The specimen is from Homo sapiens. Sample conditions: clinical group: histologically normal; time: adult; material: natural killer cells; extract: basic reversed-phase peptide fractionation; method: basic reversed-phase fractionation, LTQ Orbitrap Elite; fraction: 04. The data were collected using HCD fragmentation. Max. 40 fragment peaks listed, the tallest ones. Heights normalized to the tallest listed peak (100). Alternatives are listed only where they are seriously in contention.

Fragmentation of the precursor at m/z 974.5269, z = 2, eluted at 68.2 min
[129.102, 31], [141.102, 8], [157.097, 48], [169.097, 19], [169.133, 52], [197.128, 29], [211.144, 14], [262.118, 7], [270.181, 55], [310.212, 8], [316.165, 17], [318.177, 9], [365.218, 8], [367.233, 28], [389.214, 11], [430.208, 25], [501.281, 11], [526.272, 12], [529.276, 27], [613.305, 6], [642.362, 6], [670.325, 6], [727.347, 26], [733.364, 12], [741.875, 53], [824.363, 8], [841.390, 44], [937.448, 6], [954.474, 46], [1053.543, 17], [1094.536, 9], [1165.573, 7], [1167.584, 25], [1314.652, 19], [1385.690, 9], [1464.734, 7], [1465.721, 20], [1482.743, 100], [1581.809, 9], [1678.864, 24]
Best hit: [+43.0058]-ILPVPAFNVINGGSHAGNK, very high
Formula: C87H138N26O25; Error: +3.4 ppm; Explained intensity: 97%; Bond coverage: 16 of 18; Measured neutral mass: 1947.039 Da; Stretches of unproven order: G17-K19
Matched peaks: {"318.177": "y3", "389.214": "y4", "526.272": "y5", "613.305": "y6", "670.325": "y7", "727.347": "y8", "841.390": "y9", "954.474": "y10", "1053.543": "y11", "1167.584": "y12", "1314.652": "y13", "1385.690": "y14", "1482.743": "y15", "741.875": "y15 2+", "1581.809": "y16", "1678.864": "y17", "157.097": "b1", "270.181": "b2", "367.233": "b3", "824.363": "y9-NH3", "937.448": "y10-NH3", "1464.734": "y15-H2O", "1465.721": "y15-NH3", "733.364": "y15-NH3 2+", "129.102": "a1", "141.102": "internal-PA-CO", "169.097": "internal-PA", "169.133": "internal-PV-CO", "197.128": "internal-PV", "211.144": "internal-LP", "262.118": "internal-FN", "310.212": "internal-LPV", "316.165": "internal-PAF", "365.218": "internal-PVPA", "430.208": "internal-PAFN", "529.276": "internal-PAFNV", "642.362": "internal-PAFNVI"}